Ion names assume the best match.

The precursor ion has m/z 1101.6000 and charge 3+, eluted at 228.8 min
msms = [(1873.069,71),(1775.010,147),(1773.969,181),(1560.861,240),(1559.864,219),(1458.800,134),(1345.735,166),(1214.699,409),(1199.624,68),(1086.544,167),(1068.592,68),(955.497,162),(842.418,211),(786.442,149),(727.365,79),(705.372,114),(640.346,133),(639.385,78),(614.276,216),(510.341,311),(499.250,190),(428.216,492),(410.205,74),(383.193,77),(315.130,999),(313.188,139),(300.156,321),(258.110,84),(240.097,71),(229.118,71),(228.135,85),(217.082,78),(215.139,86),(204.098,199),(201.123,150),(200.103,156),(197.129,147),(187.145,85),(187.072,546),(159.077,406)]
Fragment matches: 315.130 [b3], 187.072 [b2], 428.216 [b4], 1214.699 [y10], 159.077 [a2], 300.156 [internal IAD], 510.341 [y4], 1560.861 [y13 13C], 1559.864 [y13], 614.276 [b6], 499.250 [b5], 1773.969 [y15], 1345.735 [y11], 200.103 [internal AQ], 201.123 [internal LS], 786.442 [y6], 197.129 [internal TI-H2O], 313.188 [internal AQI], 1458.800 [y12], 215.139 [internal TI], 187.145 [y3^2], 727.365 [b7], 639.385 [y5], 217.082 [internal SE], 410.205 [b4-H2O], 1873.069 [y16], 229.118 [internal DI]
Peptide: DAQIADILSTSESVVTITIMPAFIFEHIIK
How sure: secure, 99%
Mods: none
Molecular formula: C151H244N34O46S
Calculated monoisotopic mass: 3301.7520 Da
Error: +7.9 ppm
Explained intensity: 80%
Taxon: Felis catus

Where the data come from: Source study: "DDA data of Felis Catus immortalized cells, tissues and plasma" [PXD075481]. Sample source (organism): Felis catus. Tissue homogenized in 8 M urea, reduced (TCEP), alkylated (iodoacetamide), trypsin digested, C18 cleaned; nanoLC DDA on Q Exactive HF, mostly 4 h gradients, three replicate runs per tissue. The digesting enzyme was trypsin. Precursors were fragmented using HCD; instrument: Q Exactive HF.